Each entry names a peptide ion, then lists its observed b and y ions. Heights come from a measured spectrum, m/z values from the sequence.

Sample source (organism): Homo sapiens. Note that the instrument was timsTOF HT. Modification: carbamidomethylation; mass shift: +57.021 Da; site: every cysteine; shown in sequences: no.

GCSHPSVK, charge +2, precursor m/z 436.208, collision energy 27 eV
```
m/z 333.213: 100 = y3
m/z 430.266: 76 = y4
m/z 442.150: 57 = b4
m/z 539.203: 77 = b5
m/z 626.235: 50 = b6
m/z 654.357: 81 = y6
m/z 725.304: 47 = b7
```

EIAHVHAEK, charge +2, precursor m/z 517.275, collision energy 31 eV
```
m/z 347.193: 100 = y3
m/z 484.251: 84 = y4
m/z 583.320: 46 = y5
m/z 720.379: 48 = y6
m/z 791.416: 91 = y7
m/z 887.437: 97 = b8
```

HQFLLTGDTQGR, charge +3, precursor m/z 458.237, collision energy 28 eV
```
m/z 232.140: 13 = y2
m/z 266.125: 13 = b2
m/z 288.640: 14 = y5++
m/z 360.199: 16 = y3
m/z 370.708: 23 = b6++
m/z 399.219: 8 = b7++
m/z 413.193: 26 = b3
m/z 461.247: 14 = y4
m/z 526.277: 27 = b4
m/z 576.274: 18 = y5
m/z 633.295: 100 = y6
m/z 639.361: 29 = b5
m/z 734.343: 73 = y7
m/z 740.409: 9 = b6
m/z 797.430: 9 = b7
m/z 847.427: 17 = y8
```

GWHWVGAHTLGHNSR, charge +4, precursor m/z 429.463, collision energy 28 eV
```
m/z 244.108: 19 = b2
m/z 257.130: 29 = y4++
m/z 262.151: 21 = y2
m/z 285.641: 20 = y5++
m/z 342.183: 35 = y6++
m/z 376.194: 71 = y3
m/z 381.167: 33 = b3
m/z 392.707: 61 = y7++
m/z 461.236: 58 = y8++
m/z 466.220: 35 = b8++
m/z 496.755: 21 = y9++
m/z 513.253: 45 = y4
m/z 516.744: 48 = b9++
m/z 525.265: 19 = y10++
m/z 567.246: 21 = b4
m/z 570.274: 100 = y5
m/z 574.800: 25 = y11++
m/z 666.315: 12 = b5
m/z 683.358: 42 = y6
m/z 723.336: 17 = b6
m/z 727.347: 11 = b13++
m/z 736.369: 29 = y13++
m/z 784.406: 26 = y7
m/z 794.373: 26 = b7
m/z 921.465: 13 = y8
m/z 992.502: 18 = y9
m/z 1032.480: 11 = b9
m/z 1049.524: 11 = y10
m/z 1148.592: 17 = y11
```

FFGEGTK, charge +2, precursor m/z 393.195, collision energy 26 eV
```
m/z 248.160: 9 = y2
m/z 295.144: 11 = b2
m/z 305.182: 46 = y3
m/z 434.225: 10 = y4
m/z 491.246: 100 = y5
m/z 638.314: 44 = y6
```

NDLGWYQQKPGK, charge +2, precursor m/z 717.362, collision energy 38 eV
```
m/z 230.077: 71 = b2
m/z 301.187: 63 = y3
m/z 343.161: 68 = b3
m/z 400.183: 60 = b4
m/z 429.282: 60 = y4
m/z 557.341: 83 = y5
m/z 586.262: 68 = b5
m/z 685.399: 100 = y6
m/z 749.325: 28 = b6
m/z 848.462: 72 = y7
m/z 877.384: 37 = b7
m/z 1005.442: 69 = b8
m/z 1034.542: 64 = y8
m/z 1091.563: 46 = y9
m/z 1133.537: 41 = b9
m/z 1204.647: 47 = y10
```

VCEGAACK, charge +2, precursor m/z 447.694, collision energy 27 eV
```
m/z 260.106: 100 = b2
m/z 307.143: 77 = y2
m/z 378.181: 62 = y3
m/z 449.218: 65 = y4
m/z 506.239: 53 = y5
m/z 635.282: 73 = y6
m/z 795.312: 78 = y7
```

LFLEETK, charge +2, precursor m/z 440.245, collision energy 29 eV
```
m/z 248.160: 27 = y2
m/z 261.160: 25 = b2
m/z 377.203: 22 = y3
m/z 506.246: 55 = y4
m/z 619.330: 100 = y5
m/z 766.398: 41 = y6
```

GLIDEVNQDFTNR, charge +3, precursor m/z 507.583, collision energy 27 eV
```
m/z 289.162: 97 = y2
m/z 390.210: 100 = y3
m/z 537.278: 92 = y4
m/z 652.305: 69 = y5
m/z 741.378: 77 = b7
m/z 780.363: 55 = y6
m/z 894.406: 40 = y7
m/z 993.475: 56 = y8
```

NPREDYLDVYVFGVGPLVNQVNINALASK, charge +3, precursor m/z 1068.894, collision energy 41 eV
```
m/z 305.182: 29 = y3
m/z 418.266: 40 = y4
m/z 489.303: 26 = y5
m/z 502.228: 35 = b8++
m/z 551.762: 35 = b9++
m/z 586.325: 57 = y11++
m/z 603.346: 50 = y6
m/z 612.274: 28 = b5
m/z 633.293: 34 = b10++
m/z 682.828: 50 = b11++
m/z 716.430: 20 = y7
m/z 740.928: 100 = y14++
m/z 756.362: 24 = b12++
m/z 769.438: 65 = y15++
m/z 775.337: 26 = b6
m/z 784.873: 29 = b13++
m/z 818.973: 31 = y16++
m/z 830.473: 18 = y8
m/z 834.407: 51 = b14++
m/z 847.483: 47 = y17++
m/z 862.918: 20 = b15++
m/z 888.421: 17 = b7
m/z 921.018: 27 = y18++
m/z 929.541: 13 = y9
m/z 967.986: 23 = b17++
m/z 1003.448: 15 = b8
m/z 1017.520: 24 = b18++
m/z 1052.083: 25 = y20++
m/z 1057.600: 15 = y10
m/z 1074.542: 61 = b19++
m/z 1102.516: 20 = b9
m/z 1138.571: 24 = b20++
m/z 1171.643: 39 = y11
m/z 1188.105: 25 = b21++
m/z 1245.127: 29 = b22++
m/z 1265.580: 32 = b10
m/z 1270.711: 22 = y12
m/z 1301.669: 36 = b23++
m/z 1364.648: 38 = b11
m/z 1394.209: 32 = b25++
m/z 1450.751: 26 = b26++
m/z 1480.848: 18 = y14
m/z 1486.269: 20 = b27++
m/z 1497.290: 14 = y27++
m/z 1511.717: 26 = b12
m/z 1537.870: 41 = y15
m/z 1667.806: 45 = b14
m/z 1693.960: 14 = y17
```

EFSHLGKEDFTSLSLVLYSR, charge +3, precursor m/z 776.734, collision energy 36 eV
```
m/z 425.214: 40 = y3
m/z 475.787: 49 = y8++
m/z 501.209: 60 = b4
m/z 522.243: 41 = b9++
m/z 538.298: 71 = y4
m/z 595.777: 85 = b10++
m/z 614.293: 56 = b5
m/z 637.367: 48 = y5
m/z 646.301: 55 = b11++
m/z 671.315: 40 = b6
m/z 689.817: 22 = b12++
m/z 746.359: 60 = b13++
m/z 750.451: 75 = y6
m/z 765.396: 82 = y13++
m/z 789.875: 64 = b14++
m/z 799.410: 30 = b7
m/z 837.483: 100 = y7
m/z 846.417: 34 = b15++
m/z 857.954: 38 = y15++
m/z 895.952: 49 = b16++
m/z 914.496: 65 = y16++
m/z 950.567: 46 = y8
m/z 952.494: 42 = b17++
m/z 983.026: 32 = y17++
m/z 1026.542: 51 = y18++
m/z 1034.025: 68 = b18++
m/z 1037.599: 18 = y9
m/z 1043.479: 31 = b9
m/z 1285.715: 34 = y11
```

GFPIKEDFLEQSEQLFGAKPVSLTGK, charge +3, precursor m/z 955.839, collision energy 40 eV
```
m/z 302.150: 58 = b3
m/z 305.182: 58 = y3
m/z 415.234: 58 = b4
m/z 418.266: 47 = y4
m/z 479.290: 75 = y10++
m/z 505.298: 57 = y5
m/z 543.329: 34 = b5
m/z 552.824: 79 = y11++
m/z 672.372: 98 = b6
m/z 673.396: 17 = y13++
m/z 696.346: 72 = b12++
m/z 701.419: 77 = y7
m/z 737.917: 55 = y14++
m/z 787.398: 27 = b7
m/z 824.896: 69 = b14++
m/z 829.514: 58 = y8
m/z 845.462: 28 = y16++
m/z 881.438: 30 = b15++
m/z 900.551: 23 = y9
m/z 909.983: 25 = y17++
m/z 934.467: 49 = b8
m/z 954.973: 47 = b16++
m/z 957.573: 60 = y10
m/z 966.525: 46 = y18++
m/z 1019.002: 27 = b18++
m/z 1040.060: 72 = y19++
m/z 1047.551: 21 = b9
m/z 1083.049: 32 = b19++
m/z 1097.573: 82 = y20++
m/z 1104.641: 36 = y11
m/z 1162.094: 73 = y21++
m/z 1176.594: 25 = b10
m/z 1226.142: 59 = y22++
m/z 1281.168: 100 = b23++
m/z 1304.652: 23 = b11
m/z 1331.210: 61 = y24++
m/z 1331.692: 46 = b24++
m/z 1345.784: 31 = y13
m/z 1520.727: 25 = b13
```

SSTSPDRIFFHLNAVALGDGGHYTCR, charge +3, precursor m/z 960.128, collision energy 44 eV
```
m/z 568.251: 81 = y10++
m/z 599.261: 58 = y4
m/z 603.770: 64 = y11++
m/z 638.309: 100 = b11++
m/z 745.844: 85 = y14++
m/z 787.392: 74 = b14++
m/z 802.386: 25 = y15++
m/z 836.926: 71 = b15++
m/z 844.416: 57 = b8
m/z 850.362: 45 = y7
m/z 872.444: 80 = b16++
m/z 965.389: 34 = y8
m/z 991.484: 34 = b9
m/z 1022.411: 79 = y9
m/z 1135.495: 29 = y10
m/z 1206.532: 33 = y11
m/z 1376.638: 24 = y13
m/z 1573.776: 33 = b14
```